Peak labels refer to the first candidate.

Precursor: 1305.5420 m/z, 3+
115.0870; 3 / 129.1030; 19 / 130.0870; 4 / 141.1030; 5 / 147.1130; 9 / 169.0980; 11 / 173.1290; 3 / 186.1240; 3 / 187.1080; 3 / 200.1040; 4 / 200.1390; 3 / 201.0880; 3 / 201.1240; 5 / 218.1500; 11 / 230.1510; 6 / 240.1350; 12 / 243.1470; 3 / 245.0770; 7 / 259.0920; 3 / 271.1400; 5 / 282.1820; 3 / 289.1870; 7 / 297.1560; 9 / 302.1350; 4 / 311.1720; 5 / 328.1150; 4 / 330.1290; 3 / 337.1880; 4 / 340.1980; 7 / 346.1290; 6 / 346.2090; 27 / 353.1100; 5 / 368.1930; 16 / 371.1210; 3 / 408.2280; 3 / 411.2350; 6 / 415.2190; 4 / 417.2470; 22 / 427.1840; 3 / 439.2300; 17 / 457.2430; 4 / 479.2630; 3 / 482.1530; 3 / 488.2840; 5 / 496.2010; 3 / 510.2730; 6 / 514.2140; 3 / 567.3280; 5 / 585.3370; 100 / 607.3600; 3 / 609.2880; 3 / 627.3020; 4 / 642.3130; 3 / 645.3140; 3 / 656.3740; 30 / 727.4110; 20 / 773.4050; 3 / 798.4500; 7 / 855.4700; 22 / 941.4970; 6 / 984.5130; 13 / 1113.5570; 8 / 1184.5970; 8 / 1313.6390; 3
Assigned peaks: 147.1130 [y1 +K] | 218.1500 [y2 +A] | 289.1870 [y3 +A] | 346.2090 [y4 +G] | 417.2470 [y5 +A] | 488.2840 [y6 +A] | 585.3370 [y7 +P] | 656.3740 [y8 +A] | 727.4110 [y9 +A] | 798.4500 [y10 +A] | 855.4700 [y11 +G] | 984.5130 [y12 +E] | 1113.5570 [y13 +E] | 1184.5970 [y14 +A] | 1313.6390 [y15 +E] | 201.1240 [b2 +LS] | 415.2190 [b4 +VD] | 645.3140 [b6 +ET] | 773.4050 [b7 +K] | 941.4970 [b9 +PA] | 129.1030 [y1-H2O] | 130.0870 [y1-NH3] | 200.1390 [y2-H2O] | 282.1820 [b3-H2O] | 627.3020 [b6-H2O] | 173.1290 [a2] | 141.1030 [internal-PA-CO] | 169.0980 [internal-PA] | 187.1080 [internal-SV] | 200.1040 [internal-GAA] | 201.0880 [internal-AE] | 230.1510 [internal-TK] | 240.1350 [internal-APA] | 245.0770 [internal-DE] | 259.0920 [internal-EE] | 271.1400 [internal-GAAA] | 297.1560 [internal-PAAG] | 302.1350 [internal-SVD] | 311.1720 [internal-APAA] | 330.1290 [internal-EEA] | 337.1880 [internal-PAPA] | 368.1930 [internal-PAAGA] | 408.2280 [internal-PAPAA] | 439.2300 [internal-PAAGAA] | 479.2630 [internal-PAPAAA]
Potential peptides:
1) LSVDETKPAPAAANGNDS[+79.9663]DAES[+79.9663]GDEEAEEGAAAPAAGAAK	99%
Mods: phosphorylation on S18 and phosphorylation on S22; Error: -0.3 ppm; Protein match: Methionine aminopeptidase 2 (B7H23.090, Q7S7L7); Observed mass: 3913.604 Da; Order taken from the database: L1-S2, V3-D4, E5-T6, P8-A9, P10-E25

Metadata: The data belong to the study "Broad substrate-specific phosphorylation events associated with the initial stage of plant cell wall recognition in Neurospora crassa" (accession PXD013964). The biological material was derived from Neurospora crassa. Digestion: trypsin. The spectra were recorded on Q Exactive.